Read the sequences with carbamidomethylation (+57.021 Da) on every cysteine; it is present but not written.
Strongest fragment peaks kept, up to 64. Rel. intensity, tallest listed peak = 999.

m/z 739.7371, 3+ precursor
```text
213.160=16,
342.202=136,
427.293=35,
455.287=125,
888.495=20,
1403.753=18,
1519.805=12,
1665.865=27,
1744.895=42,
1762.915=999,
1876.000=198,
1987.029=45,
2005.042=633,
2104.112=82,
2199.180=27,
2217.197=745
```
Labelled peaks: 213.160 (b2) | 342.202 (b3) | 427.293 (a4) | 455.287 (b4) | 888.495 (y7) | 1665.865 (y13) | 1744.895 (y14-18) | 1762.915 (y14) | 1876.000 (y15) | 1987.029 (y16-18) | 2005.042 (y16) | 2104.112 (y17) | 2217.197 (precursor)
Sequence: IVEIPFNSTNK[hydroxyisobutyryl]YQLSIHK
Match probability: 35%
Also possible: none close
Precursor neutral mass: 2216.189 Da

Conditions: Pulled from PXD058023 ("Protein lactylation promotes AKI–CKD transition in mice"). Species: Mus musculus. Digest: trypsin. Instrument for these spectra: timsTOF Pro. Note that fragments of known charge are reported as if singly charged.